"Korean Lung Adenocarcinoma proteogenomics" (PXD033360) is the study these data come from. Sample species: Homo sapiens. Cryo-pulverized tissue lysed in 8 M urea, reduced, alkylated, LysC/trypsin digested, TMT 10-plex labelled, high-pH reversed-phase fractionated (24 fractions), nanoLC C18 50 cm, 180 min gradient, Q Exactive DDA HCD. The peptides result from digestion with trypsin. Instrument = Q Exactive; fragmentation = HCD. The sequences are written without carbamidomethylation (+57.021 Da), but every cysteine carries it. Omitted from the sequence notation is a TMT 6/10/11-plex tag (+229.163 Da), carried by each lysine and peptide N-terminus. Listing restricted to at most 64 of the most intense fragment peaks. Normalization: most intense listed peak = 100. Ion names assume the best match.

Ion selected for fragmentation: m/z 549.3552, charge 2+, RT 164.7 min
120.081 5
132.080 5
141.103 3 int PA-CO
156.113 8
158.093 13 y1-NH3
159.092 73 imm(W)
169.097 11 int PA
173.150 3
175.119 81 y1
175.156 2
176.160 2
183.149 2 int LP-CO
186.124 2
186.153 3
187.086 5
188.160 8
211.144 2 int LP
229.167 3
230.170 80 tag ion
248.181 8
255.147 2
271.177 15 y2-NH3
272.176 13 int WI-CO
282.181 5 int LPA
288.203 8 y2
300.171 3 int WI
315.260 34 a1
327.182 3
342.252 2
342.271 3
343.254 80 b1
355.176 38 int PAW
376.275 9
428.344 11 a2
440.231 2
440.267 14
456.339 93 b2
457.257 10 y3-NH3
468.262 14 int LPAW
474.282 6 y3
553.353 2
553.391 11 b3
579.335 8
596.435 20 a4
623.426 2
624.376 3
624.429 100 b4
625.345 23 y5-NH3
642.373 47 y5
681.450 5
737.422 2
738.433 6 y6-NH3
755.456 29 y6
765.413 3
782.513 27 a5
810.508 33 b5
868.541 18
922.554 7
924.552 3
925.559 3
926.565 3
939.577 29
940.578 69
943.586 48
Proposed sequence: LLPAWIR 0.99
Formula: C51[13C]4H89N12[15N]O10 | Calculated mass: 1096.6960 Da | Precursor mass error: -0.1 ppm | Explained intensity: 75% | Bond coverage: 6 of 6 | Measured neutral mass: 1096.696 Da | Order not shown by the fragments: none